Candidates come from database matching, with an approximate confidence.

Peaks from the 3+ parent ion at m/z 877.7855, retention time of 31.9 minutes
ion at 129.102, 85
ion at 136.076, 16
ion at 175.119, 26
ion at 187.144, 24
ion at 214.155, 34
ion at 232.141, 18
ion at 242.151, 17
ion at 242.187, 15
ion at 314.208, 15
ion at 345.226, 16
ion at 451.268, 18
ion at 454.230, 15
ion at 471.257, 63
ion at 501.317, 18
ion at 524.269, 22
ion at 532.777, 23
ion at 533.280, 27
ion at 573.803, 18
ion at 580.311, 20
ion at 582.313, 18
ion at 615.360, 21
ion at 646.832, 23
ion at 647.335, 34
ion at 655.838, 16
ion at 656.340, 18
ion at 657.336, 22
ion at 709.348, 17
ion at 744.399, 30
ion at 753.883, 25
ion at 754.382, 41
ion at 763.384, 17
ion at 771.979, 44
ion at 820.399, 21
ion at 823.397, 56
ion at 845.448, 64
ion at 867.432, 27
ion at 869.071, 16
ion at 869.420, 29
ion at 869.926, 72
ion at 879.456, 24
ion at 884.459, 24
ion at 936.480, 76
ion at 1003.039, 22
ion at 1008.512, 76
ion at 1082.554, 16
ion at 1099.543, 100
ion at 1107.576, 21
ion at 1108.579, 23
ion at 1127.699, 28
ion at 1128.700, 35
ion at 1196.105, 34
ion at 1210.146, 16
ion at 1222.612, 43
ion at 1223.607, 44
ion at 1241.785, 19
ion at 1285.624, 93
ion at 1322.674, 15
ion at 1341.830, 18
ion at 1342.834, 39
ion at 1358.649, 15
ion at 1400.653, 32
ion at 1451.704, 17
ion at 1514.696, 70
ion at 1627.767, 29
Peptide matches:
1. QILDSRGNPTVEVDVYTENGVLGR	confident, 99%
Modified residues: none
Molecular formula: C112H183N33O40
Monoisotopic mass: 2630.3300 Da
Backbone bonds with an ion: 14 of 23
Protein match: Enolase (eno, F0RF21)
Residues: 11-34
Taxon: Cellulophaga lytica
Measured neutral mass: 2630.335 Da
Assignments:
ion at 129.102, 85 ?
ion at 136.076, 16 Y immonium
ion at 175.119, 26 y1
ion at 187.144, 24 ?
ion at 214.155, 34 a2
ion at 232.141, 18 y2
ion at 242.151, 17 b2
ion at 242.187, 15 ?
ion at 314.208, 15 ?
ion at 345.226, 16 y3
ion at 451.268, 18 ?
ion at 454.230, 15 ?
ion at 471.257, 63 ?
ion at 501.317, 18 y5
ion at 524.269, 22 ?
ion at 532.777, 23 b10-H2O²⁺
ion at 533.280, 27 b10-H2O²⁺ iso1
ion at 573.803, 18 ?
ion at 580.311, 20 ?
ion at 582.313, 18 b11-H2O²⁺
ion at 615.360, 21 y6
ion at 646.832, 23 b12-H2O²⁺
ion at 647.335, 34 b12-NH3²⁺
ion at 655.838, 16 b12²⁺
ion at 656.340, 18 b12²⁺ iso1
ion at 657.336, 22 ?
ion at 709.348, 17 ?
ion at 744.399, 30 y7
ion at 753.883, 25 b14-H2O²⁺
ion at 754.382, 41 b14-NH3²⁺
ion at 763.384, 17 ?
ion at 771.979, 44 ?
ion at 820.399, 21 ?
ion at 823.397, 56 ?
ion at 845.448, 64 y8
ion at 867.432, 27 b8-NH3
ion at 869.071, 16 ?
ion at 869.420, 29 ?
ion at 869.926, 72 ?
ion at 879.456, 24 ?
ion at 884.459, 24 b8
ion at 936.480, 76 ?
ion at 1003.039, 22 ?
ion at 1008.512, 76 y9
ion at 1082.554, 16 b10
ion at 1099.543, 100 ?
ion at 1107.576, 21 y10
ion at 1108.579, 23 y10 iso1
ion at 1127.699, 28 ?
ion at 1128.700, 35 ?
ion at 1196.105, 34 ?
ion at 1210.146, 16 ?
ion at 1222.612, 43 y11
ion at 1223.607, 44 y11 iso1
ion at 1241.785, 19 ?
ion at 1285.624, 93 ?
ion at 1322.674, 15 ?
ion at 1341.830, 18 ?
ion at 1342.834, 39 ?
ion at 1358.649, 15 ?
ion at 1400.653, 32 ?
ion at 1451.704, 17 ?
ion at 1514.696, 70 ?
ion at 1627.767, 29 ?
Probable co-eluting peptide: KLNDWYLNEEYIR (2+), giving 242.19 is b2 | 451.27 is y3 | 471.26 is b4 | 580.31 is y4 | 657.34 is b5 | 709.35 is y5 | 820.40 is b6 | 823.40 is y6 | 936.48 is y7 | 1099.54 is y8 | 1285.62 is y9 | 1400.65 is y10 | 1514.70 is y11 | 1627.77 is y12

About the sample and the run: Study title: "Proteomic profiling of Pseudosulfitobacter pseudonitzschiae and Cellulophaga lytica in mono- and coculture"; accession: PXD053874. The study covers Cellulophaga lytica and Pseudosulfitobacter pseudonitzschiae. Cleavage enzyme: trypsin. The spectra come from Orbitrap Exploris 480, and fragmentation was by HCD.